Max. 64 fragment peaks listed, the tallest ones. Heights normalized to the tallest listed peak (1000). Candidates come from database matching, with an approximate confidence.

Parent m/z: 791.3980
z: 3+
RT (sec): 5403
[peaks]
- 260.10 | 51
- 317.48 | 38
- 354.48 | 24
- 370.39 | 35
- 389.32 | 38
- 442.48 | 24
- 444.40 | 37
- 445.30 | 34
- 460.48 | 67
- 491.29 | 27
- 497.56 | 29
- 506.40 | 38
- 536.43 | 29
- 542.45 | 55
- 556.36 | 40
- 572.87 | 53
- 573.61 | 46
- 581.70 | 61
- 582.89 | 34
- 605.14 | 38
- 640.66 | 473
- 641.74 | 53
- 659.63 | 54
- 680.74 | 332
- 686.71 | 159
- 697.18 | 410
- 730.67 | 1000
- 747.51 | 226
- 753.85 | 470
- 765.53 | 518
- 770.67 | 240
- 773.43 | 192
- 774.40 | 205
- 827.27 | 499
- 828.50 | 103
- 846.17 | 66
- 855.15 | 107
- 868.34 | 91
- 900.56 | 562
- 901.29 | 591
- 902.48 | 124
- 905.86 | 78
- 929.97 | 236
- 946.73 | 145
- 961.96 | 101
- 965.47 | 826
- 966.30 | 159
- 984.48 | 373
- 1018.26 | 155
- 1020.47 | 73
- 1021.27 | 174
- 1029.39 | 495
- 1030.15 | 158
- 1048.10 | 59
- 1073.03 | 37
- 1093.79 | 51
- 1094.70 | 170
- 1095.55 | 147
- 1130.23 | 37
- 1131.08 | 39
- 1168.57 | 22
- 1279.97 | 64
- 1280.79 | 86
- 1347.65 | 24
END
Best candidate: LAMQEFM(+15.99)ILPVGASSFKEAMR - 99%
Modifications: oxidation on M7 | Formula: C105H170N26O30S3 | Error: -0.7 ppm | Bonds covered: 11 of 20 | Order taken from the database: M7-I8, P10-V11, G12-S14, S15-K17, E18-R21
Assigned peaks: [(965.47, "y17²⁺"), (900.56, "y16²⁺"), (827.27, "y15²⁺"), (1029.39, "y18²⁺"), (640.66, "y12²⁺"), (753.85, "y14²⁺ or y20³⁺"), (697.18, "y13²⁺"), (1094.70, "y19²⁺"), (686.71, "y18³⁺"), (868.34, "y7"), (542.45, "y10²⁺"), (556.36, "b5-NH3"), (506.40, "y4"), (444.40, "b4"), (1130.23, "y20²⁺")]

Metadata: Enzyme used for proteolysis: trypsin. Expect fragment mass errors of up to 0.5 m/z.